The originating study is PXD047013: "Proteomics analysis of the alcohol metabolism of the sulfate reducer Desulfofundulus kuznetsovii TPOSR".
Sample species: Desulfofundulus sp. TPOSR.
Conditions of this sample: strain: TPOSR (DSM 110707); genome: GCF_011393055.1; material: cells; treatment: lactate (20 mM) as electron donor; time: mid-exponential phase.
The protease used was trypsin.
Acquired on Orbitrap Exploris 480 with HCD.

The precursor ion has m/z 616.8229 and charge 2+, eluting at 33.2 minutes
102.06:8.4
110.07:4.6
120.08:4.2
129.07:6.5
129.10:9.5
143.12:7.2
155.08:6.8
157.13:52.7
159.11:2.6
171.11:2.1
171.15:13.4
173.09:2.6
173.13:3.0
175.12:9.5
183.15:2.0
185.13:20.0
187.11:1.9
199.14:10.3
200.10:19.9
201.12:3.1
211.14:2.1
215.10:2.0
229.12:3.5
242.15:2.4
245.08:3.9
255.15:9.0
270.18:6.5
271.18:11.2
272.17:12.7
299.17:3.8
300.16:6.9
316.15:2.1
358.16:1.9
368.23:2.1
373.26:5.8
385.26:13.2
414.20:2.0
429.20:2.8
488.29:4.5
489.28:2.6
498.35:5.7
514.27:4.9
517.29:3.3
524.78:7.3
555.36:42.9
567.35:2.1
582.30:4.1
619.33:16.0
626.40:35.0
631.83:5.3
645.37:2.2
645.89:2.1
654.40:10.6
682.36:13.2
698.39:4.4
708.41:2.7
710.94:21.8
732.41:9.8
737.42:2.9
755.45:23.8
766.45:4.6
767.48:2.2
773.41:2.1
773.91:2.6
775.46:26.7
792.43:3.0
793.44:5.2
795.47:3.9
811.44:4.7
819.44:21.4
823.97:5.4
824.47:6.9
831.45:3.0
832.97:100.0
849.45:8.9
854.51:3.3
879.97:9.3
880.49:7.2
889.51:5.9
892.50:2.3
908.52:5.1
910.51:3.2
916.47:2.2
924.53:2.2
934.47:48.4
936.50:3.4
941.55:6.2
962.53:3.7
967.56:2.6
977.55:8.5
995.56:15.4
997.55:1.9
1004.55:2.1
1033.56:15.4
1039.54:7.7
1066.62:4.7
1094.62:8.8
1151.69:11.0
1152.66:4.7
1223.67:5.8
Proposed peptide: AGAVDSIMDVVR
How sure: 99%
Modifications: none
Formula: C51H89N15O18S
Mass error: +6.6 ppm
Explained intensity: 18%
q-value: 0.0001
Protein: tRNA-specific adenosine deaminase (tadA, A0A6N7IV47)
Protein positions: 107-118
Neutral mass: 1231.631 Da
Ions assigned:
175.12	y1+
373.26	y3+
488.29	y4+
619.33	y5+
732.41	y6+
819.44	y7+
934.47	y8+
129.07	b2+
200.10	b3+
299.17	b4+
414.20	b5+
916.47	y8-H2O+
271.18	a4+
Apparently also in the isolation window: VVALGFQLAEGK (2+, m/z 616.36): b2+ 199.14, b3+ 270.18, y7+ 792.43, y8+ 849.45, y9+ 962.53